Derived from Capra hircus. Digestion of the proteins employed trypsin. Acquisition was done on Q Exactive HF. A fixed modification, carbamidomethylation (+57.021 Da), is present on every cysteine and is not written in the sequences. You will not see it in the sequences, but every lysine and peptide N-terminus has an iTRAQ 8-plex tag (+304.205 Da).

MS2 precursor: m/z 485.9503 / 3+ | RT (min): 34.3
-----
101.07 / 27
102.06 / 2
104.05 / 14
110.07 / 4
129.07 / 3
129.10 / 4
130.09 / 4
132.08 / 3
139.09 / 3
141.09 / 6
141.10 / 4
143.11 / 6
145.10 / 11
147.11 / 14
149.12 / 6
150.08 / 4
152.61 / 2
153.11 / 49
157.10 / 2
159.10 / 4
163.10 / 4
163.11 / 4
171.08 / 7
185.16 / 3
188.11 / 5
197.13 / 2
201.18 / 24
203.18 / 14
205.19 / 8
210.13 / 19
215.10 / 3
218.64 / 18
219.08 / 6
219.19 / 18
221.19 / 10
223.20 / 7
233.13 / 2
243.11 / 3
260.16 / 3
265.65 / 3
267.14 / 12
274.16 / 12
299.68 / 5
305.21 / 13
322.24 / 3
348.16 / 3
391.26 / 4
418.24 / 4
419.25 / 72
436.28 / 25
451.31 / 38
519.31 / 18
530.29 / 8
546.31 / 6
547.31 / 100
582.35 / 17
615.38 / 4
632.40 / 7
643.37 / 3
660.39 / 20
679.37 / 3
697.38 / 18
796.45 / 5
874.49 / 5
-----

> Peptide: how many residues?
A total of 7 residues.

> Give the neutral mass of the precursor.
It comes to 1454.829 Da, via (m/z − 1.00728) × 3.

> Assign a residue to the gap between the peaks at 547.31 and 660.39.
For a gap of 113.08, the match is leucine or isoleucine (L/I), with residue mass 113.08.

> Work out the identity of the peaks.
imm. Q at 101.07; imm. M at 104.05; int(VD) at 215.10; whole tag at 305.21; a1 at 391.26; b1 at 419.25; y1 at 451.31; a2 at 519.31; b2-NH3 at 530.29; b2 at 547.31; y2 at 582.35; a3 at 632.40; b3-NH3 at 643.37; b3 at 660.39; y3-H2O at 679.37; y3 at 697.38; y4 at 796.45; b5 at 874.49

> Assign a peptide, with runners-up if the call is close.
1. NQLVDMK | confident, 99%